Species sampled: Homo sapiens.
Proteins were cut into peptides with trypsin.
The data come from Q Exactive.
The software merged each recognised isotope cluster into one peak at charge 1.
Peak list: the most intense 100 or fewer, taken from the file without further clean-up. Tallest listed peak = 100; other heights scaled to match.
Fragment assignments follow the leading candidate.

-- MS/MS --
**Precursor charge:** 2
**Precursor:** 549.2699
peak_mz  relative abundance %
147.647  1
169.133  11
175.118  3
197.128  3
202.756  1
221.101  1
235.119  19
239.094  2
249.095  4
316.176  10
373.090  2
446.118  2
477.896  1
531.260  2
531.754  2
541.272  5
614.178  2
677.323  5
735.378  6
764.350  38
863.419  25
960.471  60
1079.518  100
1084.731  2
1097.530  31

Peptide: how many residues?
It has 10 residues.

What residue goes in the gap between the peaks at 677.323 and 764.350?
Observed 87.027, residue mass 87.032, matched to serine (S).

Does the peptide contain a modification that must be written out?
No modifications to list.

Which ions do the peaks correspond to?
175.118 = y(1) +R, 677.323 = y(6), 764.350 = y(7) +S, 863.419 = y(8) +V, 960.471 = y(9) +P, 235.119 = b(2) +HP, 316.176 = b(3)-H2O, 1097.530 = p, 169.133 = int. PV-CO, 197.128 = int. PV

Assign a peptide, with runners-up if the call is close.
HPVSTSENAR
How sure: 99%